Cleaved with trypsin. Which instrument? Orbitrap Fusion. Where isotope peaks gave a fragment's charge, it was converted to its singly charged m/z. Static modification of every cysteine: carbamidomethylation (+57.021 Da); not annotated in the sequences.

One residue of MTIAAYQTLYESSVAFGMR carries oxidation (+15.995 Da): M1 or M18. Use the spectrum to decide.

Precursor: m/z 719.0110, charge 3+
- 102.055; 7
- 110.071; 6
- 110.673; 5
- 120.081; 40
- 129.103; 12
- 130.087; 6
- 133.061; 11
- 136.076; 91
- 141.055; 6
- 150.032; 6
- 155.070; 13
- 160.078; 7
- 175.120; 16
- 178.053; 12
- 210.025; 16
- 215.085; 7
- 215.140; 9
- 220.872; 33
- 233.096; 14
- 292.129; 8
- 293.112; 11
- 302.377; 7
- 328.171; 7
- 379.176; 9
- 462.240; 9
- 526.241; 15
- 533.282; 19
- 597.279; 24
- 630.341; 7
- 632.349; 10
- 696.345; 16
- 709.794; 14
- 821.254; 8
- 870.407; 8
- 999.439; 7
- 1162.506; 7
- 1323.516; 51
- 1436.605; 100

M18 fits y4 at 526.241, y5 at 597.279 and y6 at 696.345; the alternative, M1, fails to. The peptide is MTIAAYQTLYESSVAFGM(+15.99)R, with the modification on M18.

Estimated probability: 99%
Matched peaks:
ion	m/z
immonium E	102.055
immonium F	120.081
immonium Y	136.076
y1	175.120
b2-H2O	215.085
internal TI	215.140
b2	233.096
internal YQ	292.129
internal YE	293.112
b3-H2O	328.171
y3	379.176
y4-CH4SO	462.240
y4	526.241
y5-CH4SO	533.282
y5	597.279
y6-CH4SO	632.349
y6	696.345
y8	870.407
y9	999.439
y10	1162.506